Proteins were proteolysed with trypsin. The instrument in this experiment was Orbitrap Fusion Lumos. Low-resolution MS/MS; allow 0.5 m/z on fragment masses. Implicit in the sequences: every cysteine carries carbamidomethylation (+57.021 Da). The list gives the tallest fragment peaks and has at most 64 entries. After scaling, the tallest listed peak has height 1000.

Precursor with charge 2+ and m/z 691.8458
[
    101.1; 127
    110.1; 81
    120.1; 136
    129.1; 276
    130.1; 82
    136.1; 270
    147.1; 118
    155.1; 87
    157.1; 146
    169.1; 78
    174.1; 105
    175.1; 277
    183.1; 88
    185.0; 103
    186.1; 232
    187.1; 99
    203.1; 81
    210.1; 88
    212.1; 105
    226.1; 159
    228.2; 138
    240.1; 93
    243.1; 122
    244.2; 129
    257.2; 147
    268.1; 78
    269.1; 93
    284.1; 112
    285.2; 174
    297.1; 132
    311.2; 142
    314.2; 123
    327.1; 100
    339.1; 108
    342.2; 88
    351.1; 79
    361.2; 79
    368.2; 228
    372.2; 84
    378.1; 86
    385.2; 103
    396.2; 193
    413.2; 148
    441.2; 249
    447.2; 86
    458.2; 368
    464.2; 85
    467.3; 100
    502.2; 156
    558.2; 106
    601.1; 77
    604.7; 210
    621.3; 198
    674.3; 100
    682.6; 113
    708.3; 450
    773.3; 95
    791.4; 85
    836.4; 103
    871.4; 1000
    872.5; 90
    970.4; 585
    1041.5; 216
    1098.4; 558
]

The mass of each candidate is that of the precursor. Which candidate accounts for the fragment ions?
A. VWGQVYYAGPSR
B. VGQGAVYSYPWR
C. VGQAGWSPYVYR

Candidate B: VGQGAVYSYPWR. Ion types: b and y; matched: 1 for A, 13 for B and 6 for C.

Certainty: 99%
Peaks accounted for: y6 = 871.4; y7 = 970.4; y9 = 1098.4; y5 = 708.3; y3 = 458.2; y1 = 175.1; a2 = 129.1; immonium Y = 136.1; y3-NH3 = 441.2; y8 = 1041.5; y4 = 621.3; b5-NH3 = 396.2; b3 = 285.2; b5 = 413.2; a3 = 257.2; b2 = 157.1; a4 = 314.2; a5 = 385.2; y6 iso1 = 872.5; b4 = 342.2; y2 = 361.2; b3-NH3 = 268.1